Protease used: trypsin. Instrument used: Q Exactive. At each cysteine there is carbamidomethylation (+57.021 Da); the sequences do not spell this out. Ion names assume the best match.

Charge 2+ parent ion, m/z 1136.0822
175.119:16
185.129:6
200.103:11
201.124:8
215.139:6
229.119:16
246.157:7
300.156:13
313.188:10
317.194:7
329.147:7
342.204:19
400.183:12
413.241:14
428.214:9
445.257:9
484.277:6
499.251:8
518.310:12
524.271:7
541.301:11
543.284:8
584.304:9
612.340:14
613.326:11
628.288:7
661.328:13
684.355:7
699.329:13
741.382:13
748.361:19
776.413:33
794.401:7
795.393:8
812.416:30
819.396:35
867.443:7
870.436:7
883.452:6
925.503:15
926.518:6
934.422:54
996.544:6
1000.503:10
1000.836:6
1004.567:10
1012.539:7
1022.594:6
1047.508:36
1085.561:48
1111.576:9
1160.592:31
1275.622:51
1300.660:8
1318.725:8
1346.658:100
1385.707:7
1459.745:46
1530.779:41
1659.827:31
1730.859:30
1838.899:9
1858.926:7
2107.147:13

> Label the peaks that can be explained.
1346.658: y13, 934.422: y9, 1275.622: y12, 1459.745: y14, 1530.779: y15, 1047.508: y10, 819.396: y8, 1659.827: y16, 1160.592: y11, 1730.859: y17, 812.416: b8, 748.361: y7, 342.204: b3, 229.119: b2, 175.119: y1, 925.503: b9, 413.241: b4, 612.340: b6, 741.382: b7, 661.328: y6, 300.156: int(DLA), 400.183: int(AQAE), 541.301: b5, 200.103: int(AQ), 313.188: int(LAQ), 445.257: y4, 1111.576: b11, 428.214: int(DLAQ), 795.393: b8-17, 201.124: a2, 524.271: b5-17, 1858.926: y18, 329.147: int(QAE), 794.401: b8-18, 317.194: y3, 246.157: y2, 926.518: b9+i, 185.129: int(LA), 996.544: b10

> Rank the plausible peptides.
{"LDLAQAEAIADLIDASSEQAAR": "near certain"}

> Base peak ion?
m/z 1346.658 corresponds to y13, i.e. the last 13 residues (ADLIDASSEQAAR), charge 1+.

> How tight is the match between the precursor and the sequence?
The calculated m/z equals 1136.0768; accordingly, the error equals +4.8 ppm.